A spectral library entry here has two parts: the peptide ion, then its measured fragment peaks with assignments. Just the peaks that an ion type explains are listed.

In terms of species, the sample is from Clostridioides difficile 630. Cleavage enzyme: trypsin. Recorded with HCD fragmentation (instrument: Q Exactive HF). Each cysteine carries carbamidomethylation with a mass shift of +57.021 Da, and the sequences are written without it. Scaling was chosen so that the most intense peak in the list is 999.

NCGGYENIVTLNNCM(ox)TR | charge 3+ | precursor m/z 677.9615
102.055  81 <imm. E>
136.076  203 <imm. Y>
175.119  168 <y1>
183.114  151 <int. VT-H2O>
187.144  293 <int. TL-CO>
200.140  130 <int. NI-CO>
201.123  71 <int. VT>
215.140  91 <int. TL>
228.135  104 <int. NI>
244.093  76 <int. EN>
275.081  375 <b2>
276.167  86 <y2>
389.124  161 <b4>
407.158  78 <int. YEN>
519.234  99 <y4-CH4SO>
524.193  105 <a5>
552.187  171 <b5>
583.232  126 <y4>
633.279  198 <y5-CH4SO>
681.230  244 <b6>
697.276  268 <y5>
747.321  706 <y6-CH4SO>
777.267  100 <b7-H2O>
778.246  245 <b7-NH3>
794.295  155 <y6-NH3>
795.275  650 <b7>
811.318  704 <y6>
860.404  302 <y7-CH4SO>
891.332  188 <b8-NH3>
908.356  366 <b8>
924.402  253 <y7>
961.452  999 <y8-CH4SO>
1008.423  171 <y8-NH3>
1025.451  690 <y8>
1060.523  290 <y9-CH4SO>
1107.501  92 <y9-NH3>
Confidence in the match: very high

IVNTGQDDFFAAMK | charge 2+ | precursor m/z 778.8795
120.081  288 <imm. F>
129.103  638 <y1-H2O>
130.086  232 <y1-NH3>
147.113  456 <y1>
185.165  999 <a2>
186.125  74 <int. VN-CO>
188.102  199 <int. NT-CO>
198.088  94 <int. NT-H2O>
213.160  481 <b2>
214.119  78 <int. VN>
216.097  231 <int. NT>
278.152  207 <y2>
327.202  84 <b3>
349.190  177 <y3>
420.227  303 <y4>
567.295  167 <y5>
663.792  72 <y12-H2O++>
714.367  211 <y6>
829.396  222 <y7>
944.428  397 <y8>
1072.487  182 <y9>
1129.495  426 <y10>
1230.537  201 <y11>
1327.563  106 <y12-NH3>
1344.580  272 <y12>
Confidence in the match: high